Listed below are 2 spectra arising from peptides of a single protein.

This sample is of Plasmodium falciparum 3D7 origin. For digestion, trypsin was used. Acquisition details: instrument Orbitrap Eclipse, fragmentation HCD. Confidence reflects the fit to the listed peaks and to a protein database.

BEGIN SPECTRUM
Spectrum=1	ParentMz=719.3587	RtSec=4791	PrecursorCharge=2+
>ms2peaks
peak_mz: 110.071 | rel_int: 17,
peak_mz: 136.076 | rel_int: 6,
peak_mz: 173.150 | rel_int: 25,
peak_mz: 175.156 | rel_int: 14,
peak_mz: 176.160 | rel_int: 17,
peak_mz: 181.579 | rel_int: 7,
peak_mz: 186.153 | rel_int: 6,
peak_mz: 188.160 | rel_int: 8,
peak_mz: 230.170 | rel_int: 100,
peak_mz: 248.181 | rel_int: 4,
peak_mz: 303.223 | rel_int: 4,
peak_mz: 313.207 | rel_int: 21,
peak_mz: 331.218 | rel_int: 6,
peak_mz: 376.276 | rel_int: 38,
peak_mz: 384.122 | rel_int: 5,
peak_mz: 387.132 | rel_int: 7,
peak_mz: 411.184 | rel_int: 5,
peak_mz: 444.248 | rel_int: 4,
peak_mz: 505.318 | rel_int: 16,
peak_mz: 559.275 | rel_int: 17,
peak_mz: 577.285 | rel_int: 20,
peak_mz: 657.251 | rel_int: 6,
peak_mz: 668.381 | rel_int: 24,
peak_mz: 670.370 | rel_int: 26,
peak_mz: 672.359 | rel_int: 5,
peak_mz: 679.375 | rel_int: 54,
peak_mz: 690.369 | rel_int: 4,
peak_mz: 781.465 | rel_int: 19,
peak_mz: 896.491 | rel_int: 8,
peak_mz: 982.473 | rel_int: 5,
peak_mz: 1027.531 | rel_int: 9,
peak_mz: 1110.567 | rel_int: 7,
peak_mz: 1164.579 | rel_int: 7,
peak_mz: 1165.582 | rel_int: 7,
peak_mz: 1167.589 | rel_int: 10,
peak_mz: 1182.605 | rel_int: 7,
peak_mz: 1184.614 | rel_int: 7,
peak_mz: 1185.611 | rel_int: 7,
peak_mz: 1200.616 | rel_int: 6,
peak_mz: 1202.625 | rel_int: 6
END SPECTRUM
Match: [+229.1629]-T[+79.9663]MDIYEK[+229.1629], probability 99%
Assignments: 136.076 immonium Y | 230.170 cleaved tag | 376.276 y1+ | 411.184 b1+ | 444.248 b2-H3PO4+ | 505.318 y2+ | 559.275 b3-H3PO4+ | 657.251 b3+ | 668.381 y3+ | 670.370 parent-H3PO4++ | 672.359 b4-H3PO4+ | 781.465 y4+ | 896.491 y5+ | 1027.531 y6+

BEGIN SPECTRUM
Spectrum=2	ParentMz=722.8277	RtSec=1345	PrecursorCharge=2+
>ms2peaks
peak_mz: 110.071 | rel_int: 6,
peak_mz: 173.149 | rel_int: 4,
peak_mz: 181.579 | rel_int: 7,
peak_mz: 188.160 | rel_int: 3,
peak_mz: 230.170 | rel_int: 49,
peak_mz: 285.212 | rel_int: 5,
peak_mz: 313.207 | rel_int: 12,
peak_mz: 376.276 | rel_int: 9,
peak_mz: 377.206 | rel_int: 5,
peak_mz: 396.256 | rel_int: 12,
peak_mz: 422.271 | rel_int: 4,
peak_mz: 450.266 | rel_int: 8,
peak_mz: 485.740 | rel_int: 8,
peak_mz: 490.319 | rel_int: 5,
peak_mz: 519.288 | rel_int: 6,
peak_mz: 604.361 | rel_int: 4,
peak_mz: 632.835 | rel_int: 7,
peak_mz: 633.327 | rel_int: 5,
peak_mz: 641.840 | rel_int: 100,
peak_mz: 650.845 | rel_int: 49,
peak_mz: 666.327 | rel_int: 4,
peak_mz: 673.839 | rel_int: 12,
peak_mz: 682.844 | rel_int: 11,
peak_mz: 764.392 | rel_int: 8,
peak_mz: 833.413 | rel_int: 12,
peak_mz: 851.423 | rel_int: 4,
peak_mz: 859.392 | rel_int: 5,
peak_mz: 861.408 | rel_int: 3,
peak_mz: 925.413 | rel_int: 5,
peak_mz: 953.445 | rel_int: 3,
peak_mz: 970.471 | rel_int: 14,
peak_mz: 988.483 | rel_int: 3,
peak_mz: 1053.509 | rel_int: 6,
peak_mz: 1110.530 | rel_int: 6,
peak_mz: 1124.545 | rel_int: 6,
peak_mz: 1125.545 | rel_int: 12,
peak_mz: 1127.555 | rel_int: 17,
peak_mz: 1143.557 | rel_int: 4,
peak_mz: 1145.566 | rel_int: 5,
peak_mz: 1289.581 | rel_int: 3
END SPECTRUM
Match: [+229.1629]-M[+15.9949]HS[+79.9663]C[+57.0215]NNK[+229.1629], probability 99%
Assignments: 110.071 immonium H | 230.170 cleaved tag | 376.276 y1+ | 377.206 b1+ | 450.266 b2-CH4SO+ | 485.740 y6-H3PO4++ | 490.319 y2+ | 604.361 y3+ | 673.839 parent-H3PO4++ | 764.392 y4+ | 833.413 y5-H3PO4+ | 970.471 y6-H3PO4+

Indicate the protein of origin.
Basal complex protein BCP1 (PF3D7_1436200, Q8ILA2).